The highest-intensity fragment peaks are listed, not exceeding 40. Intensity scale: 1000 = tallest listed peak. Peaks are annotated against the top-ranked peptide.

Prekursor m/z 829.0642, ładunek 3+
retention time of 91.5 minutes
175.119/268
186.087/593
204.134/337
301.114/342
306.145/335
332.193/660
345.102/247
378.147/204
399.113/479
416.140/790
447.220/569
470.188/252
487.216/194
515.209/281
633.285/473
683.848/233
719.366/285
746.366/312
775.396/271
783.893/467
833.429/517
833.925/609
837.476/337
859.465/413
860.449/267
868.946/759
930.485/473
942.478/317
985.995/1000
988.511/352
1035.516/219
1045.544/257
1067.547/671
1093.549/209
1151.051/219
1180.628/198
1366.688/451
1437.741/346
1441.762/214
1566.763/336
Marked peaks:
y2+ +GK: 204.134
y4+ +GA: 332.193
y5+ +N[Deamidated]: 447.220
y7+ +GE: 633.285
y8+ +L: 746.366
y9+ +L: 859.465
y10+ +A: 930.485
y11+ +H: 1067.547
y12+ +I: 1180.628
y14+ +GE: 1366.688
y14++: 683.848
y15+ +A: 1437.741
y15++: 719.366
y16+ +E: 1566.763
y16++: 783.893
y17++ +V: 833.429
y18++ +A: 868.946
y19++ +F: 942.478
y20++ +S: 985.995
y21++ +V: 1035.516
b2+ +AN: 186.087
b3+ +D: 301.114
b4+ +D: 416.140
b5+ +V: 515.209
b4-NH3+: 399.113
a5+: 487.216
internal SFA: 306.145
internal NDD: 345.102
y17++ M+1: 833.925
Peptide: ANDDVSFAVEAGEIHALLGEN[Deamidated]GAGK
Assignment confidence: secure, 99%
Modifications: deamidation on N21
Explained intensity: 82%
Bond coverage: 19 of 24
Species: Paracoccus denitrificans
Observed mass: 2484.171 Da
Residues whose order the peaks leave open: A1-N2, G12-E13, G19-E20, G22-A23, G24-K25

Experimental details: Taxonomy: Paracoccus denitrificans SD1. The sample: material: cells. The digesting enzyme was trypsin. Mass spectrometer Orbitrap Exploris 480, fragmentation HCD.